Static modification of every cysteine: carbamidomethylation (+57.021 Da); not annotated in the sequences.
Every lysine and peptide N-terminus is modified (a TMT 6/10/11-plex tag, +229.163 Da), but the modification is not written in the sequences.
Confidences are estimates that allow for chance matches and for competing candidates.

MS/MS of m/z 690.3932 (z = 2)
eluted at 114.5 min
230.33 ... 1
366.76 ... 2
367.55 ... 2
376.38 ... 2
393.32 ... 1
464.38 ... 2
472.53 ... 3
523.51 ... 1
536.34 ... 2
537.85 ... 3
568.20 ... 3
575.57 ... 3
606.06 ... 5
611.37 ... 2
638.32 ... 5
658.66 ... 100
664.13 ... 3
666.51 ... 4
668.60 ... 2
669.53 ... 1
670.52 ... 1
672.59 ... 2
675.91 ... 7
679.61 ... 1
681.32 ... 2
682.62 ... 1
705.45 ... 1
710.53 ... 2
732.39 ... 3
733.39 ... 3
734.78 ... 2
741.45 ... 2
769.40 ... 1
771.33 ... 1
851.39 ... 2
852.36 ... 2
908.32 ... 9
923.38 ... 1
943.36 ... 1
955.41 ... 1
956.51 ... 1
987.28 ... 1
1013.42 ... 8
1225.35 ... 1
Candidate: YAFVM(+15.99)FK, probable, 90%
Mods: oxidation on M5
Precursor error: -0.5 ppm
Matched intensity: 2%
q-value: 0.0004
Organism: Homo sapiens
Measured neutral mass: 1378.772 Da
Order not fixed by the main ion series: Y1-F3, M5-K7
Annotated peaks:
611.37: b3
710.53: b4

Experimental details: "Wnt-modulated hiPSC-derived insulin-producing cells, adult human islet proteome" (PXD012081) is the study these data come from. In terms of species, the sample is from Homo sapiens. The sample was digested using trypsin. MS instrument: Orbitrap Fusion | fragmentation: CID. Fragment masses are of low resolution, good to about 0.5 m/z.